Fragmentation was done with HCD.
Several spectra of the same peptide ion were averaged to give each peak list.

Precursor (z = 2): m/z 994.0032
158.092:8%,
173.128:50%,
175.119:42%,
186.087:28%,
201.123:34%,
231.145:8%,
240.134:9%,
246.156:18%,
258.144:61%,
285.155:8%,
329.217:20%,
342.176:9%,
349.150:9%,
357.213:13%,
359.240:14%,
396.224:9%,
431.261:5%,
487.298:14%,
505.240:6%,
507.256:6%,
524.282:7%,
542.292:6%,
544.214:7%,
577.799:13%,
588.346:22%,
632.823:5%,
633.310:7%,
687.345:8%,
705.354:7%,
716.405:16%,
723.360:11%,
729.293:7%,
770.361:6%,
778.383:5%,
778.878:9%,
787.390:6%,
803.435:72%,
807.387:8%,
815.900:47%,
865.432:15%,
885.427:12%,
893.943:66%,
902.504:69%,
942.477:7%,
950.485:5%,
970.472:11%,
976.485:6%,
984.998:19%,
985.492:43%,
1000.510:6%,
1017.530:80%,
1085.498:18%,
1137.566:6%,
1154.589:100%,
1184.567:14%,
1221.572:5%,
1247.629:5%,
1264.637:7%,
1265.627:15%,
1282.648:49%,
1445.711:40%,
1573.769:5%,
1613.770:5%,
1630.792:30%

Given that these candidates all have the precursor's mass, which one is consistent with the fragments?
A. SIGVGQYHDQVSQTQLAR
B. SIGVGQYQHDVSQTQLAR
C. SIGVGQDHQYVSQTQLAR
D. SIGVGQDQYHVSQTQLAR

Result: B, SIGVGQYQHDVSQTQLAR. b and y ions with a match: 25 for A, 29 for B, 23 for C and 23 for D.

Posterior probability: 99%
Annotated peaks: y10 1154.589, y9 1017.530, y7 803.435, y8 902.504, y16++ 893.943, b3 258.144, a2 173.128, y11 1282.648, y14++ 815.900, prec-NH3++ 985.492, y1 175.119, y12 1445.711, b2 201.123, y14 1630.792, internal-GQ 186.087, y5 588.346, a4 329.217, prec-H2O++ 984.998, b10 1085.498, y2 246.156, y6 716.405, y15++ 865.432, y11-NH3 1265.627, y3 359.240, b11 1184.567, y4 487.298, y10++ 577.799, b4 357.213, y16-NH3++ 885.427, b9 970.472, y12++ 723.360, internal-GQY 349.150, y13-NH3++ 778.878, b3-H2O 240.134, internal-GVGQ 342.176, b5-H2O 396.224, internal-VGQ 285.155, y14-NH3++ 807.387, y1-NH3 158.092, b7-H2O 687.345, b7 705.354, y11-NH3++ 633.310, y11-H2O 1264.637, b6-H2O 524.282, a9 942.477, internal-YQHD 544.214, y13++ 787.390, b6 542.292, y10-NH3 1137.566, y9-NH3 1000.510, y17++ 950.485, y11-H2O++ 632.823, y13 1573.769, y14-NH3 1613.770, y13-H2O++ 778.383